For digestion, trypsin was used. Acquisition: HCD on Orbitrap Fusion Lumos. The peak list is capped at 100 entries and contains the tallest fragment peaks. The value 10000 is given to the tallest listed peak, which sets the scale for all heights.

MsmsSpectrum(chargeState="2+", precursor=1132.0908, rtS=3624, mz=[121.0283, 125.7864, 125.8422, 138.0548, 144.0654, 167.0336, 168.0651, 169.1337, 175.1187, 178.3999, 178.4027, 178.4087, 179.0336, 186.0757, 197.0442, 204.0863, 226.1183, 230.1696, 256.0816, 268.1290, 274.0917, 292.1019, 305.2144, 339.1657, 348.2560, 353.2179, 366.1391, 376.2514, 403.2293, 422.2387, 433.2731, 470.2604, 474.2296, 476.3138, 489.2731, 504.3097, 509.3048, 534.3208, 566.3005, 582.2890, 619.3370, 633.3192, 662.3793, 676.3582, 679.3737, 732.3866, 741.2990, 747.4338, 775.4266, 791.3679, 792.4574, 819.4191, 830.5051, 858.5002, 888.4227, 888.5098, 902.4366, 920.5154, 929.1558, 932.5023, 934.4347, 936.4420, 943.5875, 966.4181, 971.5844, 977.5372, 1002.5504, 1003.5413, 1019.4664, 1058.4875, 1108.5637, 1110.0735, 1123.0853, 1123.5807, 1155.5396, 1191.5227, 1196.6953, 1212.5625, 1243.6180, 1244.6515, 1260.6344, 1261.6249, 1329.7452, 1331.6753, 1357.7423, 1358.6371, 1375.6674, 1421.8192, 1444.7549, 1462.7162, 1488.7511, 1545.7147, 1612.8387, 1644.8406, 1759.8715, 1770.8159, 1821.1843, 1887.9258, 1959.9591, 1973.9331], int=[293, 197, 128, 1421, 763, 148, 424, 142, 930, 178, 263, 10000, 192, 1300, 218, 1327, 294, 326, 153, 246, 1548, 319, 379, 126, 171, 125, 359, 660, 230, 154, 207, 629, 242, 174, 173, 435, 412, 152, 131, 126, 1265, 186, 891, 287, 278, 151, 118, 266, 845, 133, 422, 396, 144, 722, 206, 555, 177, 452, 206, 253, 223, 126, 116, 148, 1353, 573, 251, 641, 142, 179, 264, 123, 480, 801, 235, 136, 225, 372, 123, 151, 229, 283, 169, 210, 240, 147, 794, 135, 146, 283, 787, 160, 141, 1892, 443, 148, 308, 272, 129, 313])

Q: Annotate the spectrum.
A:
y1 +R	175.1187
y3 +LD	403.2293
y5 +TE	633.3192
y6 +V	732.3866
y7 +S	819.4191
y8 +L	932.5023
y9 +A	1003.5413
y11 +EE	1261.6249
y12 +N	1375.6674
y13 +I	1488.7511
y15 +GV	1644.8406
y16 +D	1759.8715
y17 +Q	1887.9258
b1 +[+304.2071]-A	376.2514
b2 +Q	504.3097
b3 +D	619.3370
b4 +G	676.3582
b5 +V	775.4266
b6 +I	888.5098
b7 +N	1002.5504
b9 +EE	1260.6344
b10 +A	1331.6753
b11 +L	1444.7549
y12-NH3	1358.6371
b9-NH3	1243.6180
b13-H2O	1612.8387
a1	348.2560
a2	476.3138
a5	747.4338
p-H2O^2	1123.0853
p-NH3^2	1123.5807
cleaved tag	305.2144

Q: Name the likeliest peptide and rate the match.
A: [+304.2071]-AQDGVINEEALSVTELDR (almost certain, 99%)

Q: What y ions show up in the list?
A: y1, y3, y5, y6, y7, y8, y9, y11, y12, y13, y15, y16 and y17.